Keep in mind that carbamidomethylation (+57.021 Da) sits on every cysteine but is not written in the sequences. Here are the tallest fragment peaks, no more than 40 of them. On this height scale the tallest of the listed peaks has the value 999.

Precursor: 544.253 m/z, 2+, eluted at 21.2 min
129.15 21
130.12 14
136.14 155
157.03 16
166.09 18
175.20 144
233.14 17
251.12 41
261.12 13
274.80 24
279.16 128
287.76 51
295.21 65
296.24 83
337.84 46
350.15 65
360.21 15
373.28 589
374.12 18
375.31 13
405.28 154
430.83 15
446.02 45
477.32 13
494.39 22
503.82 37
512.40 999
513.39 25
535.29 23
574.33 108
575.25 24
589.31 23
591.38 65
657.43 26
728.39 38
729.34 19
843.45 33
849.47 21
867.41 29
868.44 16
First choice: YDAM(+15.99)PYRR 99%
Calculated mass: 1086.4917 Da | Matched intensity: 26% | Bond coverage: 5 of 7
Ion assignments: 175.20 y(1), 494.39 y(3), 591.38 y(4), 296.24 y(4)^2+, 405.28 y(6)^2+, 279.16 b(2), 350.15 b(3), 574.33 y(4)-NH3, 251.12 a(2), 535.29 precursor-H2O^2+, 575.25 y(4)-NH3 iso1

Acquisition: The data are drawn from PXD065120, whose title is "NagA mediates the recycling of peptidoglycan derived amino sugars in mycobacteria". Derived from Mycolicibacterium smegmatis. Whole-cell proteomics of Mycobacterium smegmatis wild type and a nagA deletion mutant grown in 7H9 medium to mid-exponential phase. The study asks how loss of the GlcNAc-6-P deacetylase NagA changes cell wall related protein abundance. Conditions of this sample: material: whole cells; medium: Middlebrook 7H9; time: mid-exponential phase (OD600 0.8); genotype: wild type. Proteolysis: trypsin. Note that the instrument was Orbitrap Fusion. The fragment scans are low resolution (about ±0.5 m/z).